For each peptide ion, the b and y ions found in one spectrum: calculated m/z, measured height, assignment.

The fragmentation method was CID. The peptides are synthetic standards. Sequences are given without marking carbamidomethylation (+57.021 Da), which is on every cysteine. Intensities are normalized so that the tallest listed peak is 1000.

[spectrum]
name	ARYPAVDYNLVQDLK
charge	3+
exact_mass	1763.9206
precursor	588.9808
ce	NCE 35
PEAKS
228.146|37 b2
244.634|98 b4^2
260.197|110 y2
280.153|37 b5^2
301.679|24 y5^2
329.687|110 b6^2
358.221|98 y6^2
375.224|219 y3
387.201|134 b7^2
391.209|110 b3
415.243|85 y7^2
468.732|329 b8^2
488.262|207 b4
496.774|183 y8^2
503.282|476 y4
525.754|342 b9^2
554.288|232 y9^2
559.299|244 b5
582.296|1000 b10^2
602.351|829 y5
603.822|85 y10^2
631.830|244 b11^2
639.340|24 y11^2
658.367|207 b6
687.867|146 y12^2
695.859|256 b12^2
715.435|281 y6
753.373|195 b13^2
769.398|256 y13^2
773.394|195 b7
809.915|683 b14^2
829.478|195 y7
847.449|37 y14^2
936.457|85 b8
992.541|49 y8
1050.500|37 b9
1107.568|49 y9
1163.584|12 b10

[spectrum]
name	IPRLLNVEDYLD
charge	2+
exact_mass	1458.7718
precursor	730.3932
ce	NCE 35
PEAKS
247.129|60 y2
367.245|40 b3
410.192|40 y3
468.287|10 b8^2
480.329|40 b4
525.219|20 y4
525.801|160 b9^2
593.413|680 b5
607.332|1000 b10^2
625.325|30 y10^2
654.262|100 y5
663.874|640 b11^2
673.851|210 y11^2
707.456|100 b6
753.330|20 y6
806.525|270 b7
867.373|40 y7
935.567|210 b8
1050.594|270 b9
1093.541|10 y9
1213.658|550 b10

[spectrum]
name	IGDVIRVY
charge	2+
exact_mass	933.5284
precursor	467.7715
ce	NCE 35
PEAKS
171.113|130 b2
182.081|210 y1
281.150|130 y2
286.140|320 b3
327.700|40 b6^2
377.235|160 b7^2
382.719|20 y6^2
385.208|410 b4
411.229|20 y7^2
437.251|440 y3
498.292|160 b5
550.335|1000 y4
649.403|240 y5
654.393|210 b6
753.462|390 b7
764.430|480 y6
821.452|360 y7

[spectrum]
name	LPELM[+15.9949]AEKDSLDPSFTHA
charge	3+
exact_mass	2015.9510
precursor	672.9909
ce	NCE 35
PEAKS
211.144|22 b2
227.114|66 y2
328.162|33 y3
330.161|220 y6^2
340.187|121 b3
387.674|66 y7^2
444.217|66 y8^2
453.271|44 b4
475.230|44 y4
487.733|33 y9^2
522.258|121 b9^2
545.246|11 y10^2
562.262|176 y5
565.774|132 b10^2
600.306|209 b5
609.293|99 y11^2
622.316|176 b11^2
659.315|1000 y6
679.829|264 b12^2
709.333|110 y13^2
728.355|22 b13^2
771.871|33 b14^2
774.342|538 y7
782.851|187 y14^2
800.386|176 b7
839.393|121 y15^2
845.406|33 b15^2
887.426|143 y8
895.930|110 b16^2
903.914|330 y16^2
928.481|44 b8
952.441|264 y17^2
974.458|66 y9
1043.508|55 b9
1089.485|44 y10
1130.540|55 b10
1243.624|22 b11
1358.651|66 b12

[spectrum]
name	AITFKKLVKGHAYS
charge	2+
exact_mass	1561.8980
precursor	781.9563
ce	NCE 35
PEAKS
269.113|10 y2
286.176|20 b3
433.245|30 b4
477.209|30 y4
515.345|20 b9^2
534.231|140 y5
543.855|10 b10^2
561.340|90 b5
612.385|250 b11^2
639.372|170 y11^2
647.903|500 b12^2
662.326|230 y6
689.434|210 b6
729.435|1000 b13^2
746.438|100 y13^2
761.394|170 y7
802.519|120 b7
874.478|180 y8
901.587|320 b8
1002.573|240 y9
1029.682|130 b9
1086.703|50 b10
1130.668|80 y10
1223.762|30 b11
1277.736|20 y11
1294.799|10 b12
1378.784|20 y12

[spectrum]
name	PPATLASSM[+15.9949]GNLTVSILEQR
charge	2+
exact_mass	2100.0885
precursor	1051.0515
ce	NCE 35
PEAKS
432.220|100 y3
545.304|300 y4
551.319|200 b6
638.351|200 b7
658.388|100 y5
745.420|1000 y6
844.489|300 y7
872.418|200 b9
918.480|100 y17^2
945.536|600 y8
1002.525|300 y19^2
1058.620|200 y9
1156.567|100 b12
1172.663|200 y10
1229.685|500 y11
1356.683|200 b14
1376.720|100 y12
1463.752|200 y13
1550.784|400 y14
1621.821|300 y15
1734.906|100 y16

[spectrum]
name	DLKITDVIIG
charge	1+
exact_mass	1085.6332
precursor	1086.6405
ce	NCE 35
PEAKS
357.213|10 b3
470.297|60 b4
571.345|50 b5
686.372|120 b6
785.440|350 b7
858.529|20 y8
898.524|740 b8
971.614|70 y9
1011.608|1000 b9